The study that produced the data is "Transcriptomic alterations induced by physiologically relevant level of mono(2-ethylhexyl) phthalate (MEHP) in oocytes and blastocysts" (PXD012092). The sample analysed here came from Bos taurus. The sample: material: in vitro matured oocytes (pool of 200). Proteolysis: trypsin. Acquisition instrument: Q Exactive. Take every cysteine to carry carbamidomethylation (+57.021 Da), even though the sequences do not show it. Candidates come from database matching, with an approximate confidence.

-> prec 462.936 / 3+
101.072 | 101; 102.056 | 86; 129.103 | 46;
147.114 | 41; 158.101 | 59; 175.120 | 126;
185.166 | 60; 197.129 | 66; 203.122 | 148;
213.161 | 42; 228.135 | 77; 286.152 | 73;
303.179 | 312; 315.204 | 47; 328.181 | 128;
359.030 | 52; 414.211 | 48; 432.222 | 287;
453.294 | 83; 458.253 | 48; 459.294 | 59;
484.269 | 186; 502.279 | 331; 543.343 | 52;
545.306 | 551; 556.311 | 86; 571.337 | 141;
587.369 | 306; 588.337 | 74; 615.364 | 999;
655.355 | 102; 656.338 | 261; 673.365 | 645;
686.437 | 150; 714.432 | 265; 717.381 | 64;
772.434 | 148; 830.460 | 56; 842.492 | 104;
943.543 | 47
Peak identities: 101.072 imm(Q), 102.056 imm(E), 175.120 y1, 185.166 internal-LV-CO, 213.161 internal-LV, 228.135 internal-VQ, 286.152 y2-NH3, 303.179 y2, 328.181 y5-H2O 2+, 414.211 y3-H2O, 432.222 y3, 484.269 b4-H2O, 502.279 b4, 545.306 y4, 587.369 a5, 615.364 b5, 655.355 y5-H2O, 656.338 y5-NH3, 673.365 y5, 686.437 a6, 714.432 b6, 772.434 y6, 842.492 b7
Proposed peptide: RFPTLVQLEQR (very strong, 99%)
Chemical formula: C62H103N19O17 | Monoisotopic mass: 1385.7779 Da | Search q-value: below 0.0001 | Species: Bos taurus | Stretches of unproven order: R1-T4